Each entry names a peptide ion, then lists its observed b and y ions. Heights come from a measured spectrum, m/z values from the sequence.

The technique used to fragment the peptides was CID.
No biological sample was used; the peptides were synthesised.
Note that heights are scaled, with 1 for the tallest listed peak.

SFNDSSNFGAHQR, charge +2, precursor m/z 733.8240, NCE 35
568.295[1.00] y5
616.774[0.87] y11²⁺
715.363[0.73] y6
1003.470[0.69] y9
916.438[0.54] y8
440.236[0.51] y3
829.406[0.39] y7
502.239[0.34] y9²⁺
1164.470[0.30] b11
303.178[0.28] y2
1118.497[0.24] y10
511.274[0.22] y4
899.353[0.19] b8
464.178[0.18] b4
559.752[0.18] y10²⁺
551.210[0.15] b5
1232.540[0.15] y11
1292.529[0.15] b12
690.308[0.12] y12²⁺
235.108[0.07] b2
1027.412[0.06] b10
638.242[0.04] b6
349.151[0.03] b3
458.723[0.03] y8²⁺
752.285[0.03] b7
956.374[0.03] b9
358.185[0.01] y6²⁺
415.207[0.01] y7²⁺

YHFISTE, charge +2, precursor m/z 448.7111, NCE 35
561.282[1.00] b4
749.362[0.93] b6
148.060[0.53] y1
336.140[0.53] y3
249.108[0.47] y2
301.130[0.47] b2
648.314[0.47] b5
596.293[0.13] y5

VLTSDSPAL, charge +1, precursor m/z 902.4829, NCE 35
603.298[1.00] b6
771.388[0.82] b8
690.330[0.68] y7
300.192[0.32] y3
387.224[0.30] y4
589.283[0.13] y6
700.351[0.11] b7
516.266[0.10] b5
401.239[0.06] b4
502.251[0.06] y5
803.415[0.04] y8
314.207[0.03] b3